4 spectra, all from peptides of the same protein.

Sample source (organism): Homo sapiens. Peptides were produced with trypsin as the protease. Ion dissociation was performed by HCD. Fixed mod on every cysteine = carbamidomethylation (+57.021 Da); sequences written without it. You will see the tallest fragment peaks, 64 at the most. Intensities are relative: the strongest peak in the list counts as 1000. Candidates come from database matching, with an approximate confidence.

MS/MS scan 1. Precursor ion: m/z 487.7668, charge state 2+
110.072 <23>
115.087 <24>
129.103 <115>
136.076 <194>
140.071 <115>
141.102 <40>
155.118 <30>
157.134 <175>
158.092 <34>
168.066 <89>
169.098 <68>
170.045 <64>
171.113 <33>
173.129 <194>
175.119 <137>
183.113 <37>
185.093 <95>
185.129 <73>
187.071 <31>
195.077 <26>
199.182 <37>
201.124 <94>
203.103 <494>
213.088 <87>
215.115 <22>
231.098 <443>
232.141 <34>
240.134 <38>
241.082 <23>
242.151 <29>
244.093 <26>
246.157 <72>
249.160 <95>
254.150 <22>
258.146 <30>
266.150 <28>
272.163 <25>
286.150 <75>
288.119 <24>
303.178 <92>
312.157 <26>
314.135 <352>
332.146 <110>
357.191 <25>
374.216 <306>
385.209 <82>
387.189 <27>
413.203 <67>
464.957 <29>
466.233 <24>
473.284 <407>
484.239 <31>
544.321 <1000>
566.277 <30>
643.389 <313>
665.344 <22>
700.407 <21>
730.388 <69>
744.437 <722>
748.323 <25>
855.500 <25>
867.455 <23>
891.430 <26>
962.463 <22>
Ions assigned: y1-NH3 at 158.092 | internal VA at 171.113 | internal TV-CO at 173.129 | y1 at 175.119 | internal TV-H2O at 183.113 | internal TV at 201.124 | a2 at 203.103 | b2-H2O at 213.088 | y2-NH3 at 215.115 | b2 at 231.098 | y2 at 232.141 | internal AVA at 242.151 | internal TVA-H2O at 254.150 | internal TVA at 272.163 | y3-NH3 at 286.150 | y3 at 303.178 | b3-H2O at 314.135 | b3 at 332.146 | y4-NH3 at 357.191 | y4 at 374.216 | b4-H2O at 413.203 | y5 at 473.284 | b5-H2O at 484.239 | y6 at 544.321 | y7 at 643.389 | y8 at 744.437
Peptide: TQ(+0.98)TVAVAAGR
Posterior probability: 99%

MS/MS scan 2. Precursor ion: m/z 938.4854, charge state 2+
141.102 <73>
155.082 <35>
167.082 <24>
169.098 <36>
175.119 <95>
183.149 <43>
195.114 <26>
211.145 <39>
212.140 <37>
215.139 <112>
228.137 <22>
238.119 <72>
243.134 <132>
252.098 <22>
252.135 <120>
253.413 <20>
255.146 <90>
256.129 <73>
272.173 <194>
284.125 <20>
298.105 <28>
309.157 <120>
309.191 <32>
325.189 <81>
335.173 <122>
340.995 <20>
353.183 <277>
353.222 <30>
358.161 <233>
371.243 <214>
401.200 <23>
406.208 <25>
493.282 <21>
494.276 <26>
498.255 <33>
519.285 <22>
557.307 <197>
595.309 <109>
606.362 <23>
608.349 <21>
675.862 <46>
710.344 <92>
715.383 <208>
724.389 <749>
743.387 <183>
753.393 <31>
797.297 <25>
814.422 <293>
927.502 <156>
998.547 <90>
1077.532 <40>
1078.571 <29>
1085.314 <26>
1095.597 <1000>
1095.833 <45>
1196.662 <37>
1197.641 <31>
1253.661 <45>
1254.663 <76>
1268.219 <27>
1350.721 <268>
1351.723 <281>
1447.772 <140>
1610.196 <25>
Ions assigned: internal AP-CO at 141.102 | internal PG at 155.082 | internal AP at 169.098 | y1 at 175.119 | internal PP at 195.114 | a2 at 215.139 | internal PGT-H2O at 238.119 | b2 at 243.134 | internal PPG at 252.135 | y2-NH3 at 255.146 | internal PGT at 256.129 | y2 at 272.173 | internal DAP at 284.125 | internal PPGT at 353.183 | internal PAIA at 353.222 | b3 at 358.161 | y3 at 371.243 | y5 at 557.307 | y13++ at 675.862 | y14-H2O++ at 715.383 | y14++ at 724.389 | y6 at 743.387 | y7 at 814.422 | y8 at 927.502 | y9 at 998.547 | y10-NH3 at 1078.571 | y10 at 1095.597 | y11 at 1196.662 | y12 at 1253.661 | y13 at 1350.721 | y13 13C at 1351.723 | y14 at 1447.772
Peptide: LQ(+0.98)DAPPGTPAIAWGEVPR
Posterior probability: 99%

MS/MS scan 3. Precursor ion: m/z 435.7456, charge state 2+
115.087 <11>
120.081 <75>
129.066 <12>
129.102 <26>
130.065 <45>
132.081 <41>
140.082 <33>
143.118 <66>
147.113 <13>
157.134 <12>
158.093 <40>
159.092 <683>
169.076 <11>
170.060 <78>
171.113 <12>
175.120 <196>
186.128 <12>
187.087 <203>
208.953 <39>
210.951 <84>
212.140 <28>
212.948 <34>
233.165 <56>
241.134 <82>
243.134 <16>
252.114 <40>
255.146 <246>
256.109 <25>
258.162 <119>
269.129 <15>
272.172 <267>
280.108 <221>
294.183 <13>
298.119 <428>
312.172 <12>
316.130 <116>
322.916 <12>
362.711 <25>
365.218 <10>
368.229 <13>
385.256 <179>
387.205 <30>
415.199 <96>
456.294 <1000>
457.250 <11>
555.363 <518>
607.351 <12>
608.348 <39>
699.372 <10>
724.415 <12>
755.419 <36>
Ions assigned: internal VA-CO at 143.118 | y1-NH3 at 158.093 | imm W at 159.092 | internal VA at 171.113 | y1 at 175.120 | y2-NH3 at 255.146 | y2 at 272.172 | b2-H2O at 298.119 | b2 at 316.130 | y6-NH3++ at 362.711 | y3-NH3 at 368.229 | y3 at 385.256 | a3 at 387.205 | b3 at 415.199 | y4 at 456.294 | y5 at 555.363 | y6-NH3 at 724.415
Peptide: (+42.01)-SWVAIPR
Posterior probability: 99%

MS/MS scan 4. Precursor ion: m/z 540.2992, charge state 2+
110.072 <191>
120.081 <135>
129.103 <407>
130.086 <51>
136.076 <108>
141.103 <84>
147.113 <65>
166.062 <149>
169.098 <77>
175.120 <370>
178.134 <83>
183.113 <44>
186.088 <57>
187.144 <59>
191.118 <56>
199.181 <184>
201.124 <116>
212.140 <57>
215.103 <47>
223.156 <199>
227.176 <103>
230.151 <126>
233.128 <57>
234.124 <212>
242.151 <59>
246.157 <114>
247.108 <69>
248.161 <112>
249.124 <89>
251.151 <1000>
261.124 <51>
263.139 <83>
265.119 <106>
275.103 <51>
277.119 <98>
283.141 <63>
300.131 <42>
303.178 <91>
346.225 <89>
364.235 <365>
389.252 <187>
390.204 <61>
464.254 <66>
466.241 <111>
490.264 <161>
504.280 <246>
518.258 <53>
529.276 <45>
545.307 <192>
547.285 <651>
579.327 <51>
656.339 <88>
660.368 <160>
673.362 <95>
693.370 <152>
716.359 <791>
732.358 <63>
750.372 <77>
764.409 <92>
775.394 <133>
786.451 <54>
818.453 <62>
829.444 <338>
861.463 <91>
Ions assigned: imm H at 110.072 | y1 at 175.120 | a2 at 223.156 | b2 at 251.151 | b3-H2O at 346.225 | b3 at 364.235 | y3 at 389.252 | y4 at 504.280 | y6 at 716.359 | y7 at 829.444
Peptide: LHLPDN(+0.98)TLR
Posterior probability: 90%

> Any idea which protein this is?
Interleukin-27 receptor subunit alpha (IL27RA, Q6UWB1).

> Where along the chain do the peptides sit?
TQTVAVAAGR (78-87), SWVAIPR (88-94), LQDAPPGTPAIAWGEVPR (425-442), LHLPDNTLR (506-514).

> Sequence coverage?
In residues: 44 of 636, or 7%.